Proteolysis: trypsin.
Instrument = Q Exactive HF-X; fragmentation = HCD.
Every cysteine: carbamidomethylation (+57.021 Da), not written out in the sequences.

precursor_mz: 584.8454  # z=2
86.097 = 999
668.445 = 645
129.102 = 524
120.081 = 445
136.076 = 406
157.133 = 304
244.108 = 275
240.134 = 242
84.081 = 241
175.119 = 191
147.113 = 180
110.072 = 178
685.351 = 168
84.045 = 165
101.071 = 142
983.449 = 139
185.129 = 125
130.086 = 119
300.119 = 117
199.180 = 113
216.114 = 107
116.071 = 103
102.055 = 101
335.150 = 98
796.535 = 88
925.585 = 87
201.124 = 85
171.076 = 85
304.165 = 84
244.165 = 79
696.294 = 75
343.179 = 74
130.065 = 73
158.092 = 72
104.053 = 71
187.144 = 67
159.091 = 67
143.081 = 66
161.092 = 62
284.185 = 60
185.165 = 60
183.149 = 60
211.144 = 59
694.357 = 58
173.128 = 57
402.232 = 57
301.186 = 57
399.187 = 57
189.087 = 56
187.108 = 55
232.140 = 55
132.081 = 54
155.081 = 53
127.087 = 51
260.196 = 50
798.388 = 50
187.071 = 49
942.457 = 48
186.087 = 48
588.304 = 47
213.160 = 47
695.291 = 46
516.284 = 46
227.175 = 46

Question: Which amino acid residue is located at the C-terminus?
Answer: Arginine [R].

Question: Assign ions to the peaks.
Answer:
175.119 → y1 +R
232.140 → y2 +G
668.445 → y6
796.535 → y7 +K
925.585 → y8 +E
244.108 → b2 +GW
158.092 → y1-NH3
694.357 → b6-NH3
216.114 → a2
84.045 → immonium E-H2O
84.081 → immonium K-NH3
86.097 → immonium L/I
102.055 → immonium E
159.091 → immonium W

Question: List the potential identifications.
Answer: GWEKPIIIGR
Reliability: 0.99